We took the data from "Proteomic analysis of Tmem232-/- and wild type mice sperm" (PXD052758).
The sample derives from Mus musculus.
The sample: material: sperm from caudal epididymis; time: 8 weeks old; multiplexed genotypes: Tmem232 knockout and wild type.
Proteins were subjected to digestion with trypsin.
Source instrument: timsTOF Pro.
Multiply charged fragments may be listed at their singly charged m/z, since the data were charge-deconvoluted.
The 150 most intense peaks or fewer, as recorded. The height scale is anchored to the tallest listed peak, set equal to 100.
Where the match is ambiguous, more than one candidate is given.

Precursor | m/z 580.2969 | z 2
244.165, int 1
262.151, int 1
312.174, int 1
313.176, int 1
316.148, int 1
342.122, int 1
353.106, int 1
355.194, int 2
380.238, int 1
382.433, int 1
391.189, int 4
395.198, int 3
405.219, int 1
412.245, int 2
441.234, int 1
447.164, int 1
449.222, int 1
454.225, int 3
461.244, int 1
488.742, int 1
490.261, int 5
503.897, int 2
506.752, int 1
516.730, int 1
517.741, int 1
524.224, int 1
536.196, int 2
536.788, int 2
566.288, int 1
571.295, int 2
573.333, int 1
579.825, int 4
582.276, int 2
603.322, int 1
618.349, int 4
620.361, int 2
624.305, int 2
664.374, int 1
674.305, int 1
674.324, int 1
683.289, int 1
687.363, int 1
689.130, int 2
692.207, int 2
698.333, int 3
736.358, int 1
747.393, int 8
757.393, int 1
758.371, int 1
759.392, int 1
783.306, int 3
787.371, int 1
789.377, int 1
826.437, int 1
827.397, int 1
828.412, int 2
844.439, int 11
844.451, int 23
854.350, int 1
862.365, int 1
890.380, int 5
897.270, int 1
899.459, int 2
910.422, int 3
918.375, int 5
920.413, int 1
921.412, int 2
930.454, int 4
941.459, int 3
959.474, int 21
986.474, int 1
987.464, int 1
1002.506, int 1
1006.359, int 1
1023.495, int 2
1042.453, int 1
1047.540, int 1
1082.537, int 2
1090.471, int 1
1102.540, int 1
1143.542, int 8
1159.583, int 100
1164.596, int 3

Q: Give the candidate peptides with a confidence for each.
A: SIDPEKVESR (0.99)

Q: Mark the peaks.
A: {"1159.583": "precursor", "844.451": "y7", "959.474": "y8", "747.393": "y6", "490.261": "y4", "618.349": "y5", "391.189": "y3", "941.459": "y8-H2O", "395.198": "b4-H2O", "571.295": "precursor-H2O²⁺", "536.788": "y9²⁺", "355.194": "internal PEK", "826.437": "y7-H2O", "524.224": "b5-H2O", "262.151": "y2", "316.148": "b3"}

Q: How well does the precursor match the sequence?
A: The calculated m/z is 580.3013, so the error is -7.6 ppm.

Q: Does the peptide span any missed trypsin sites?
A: 1: after K6.

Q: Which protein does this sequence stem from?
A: Endogenous murine leukemia virus (Q61533), residues 192 to 201.

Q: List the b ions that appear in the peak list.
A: b3.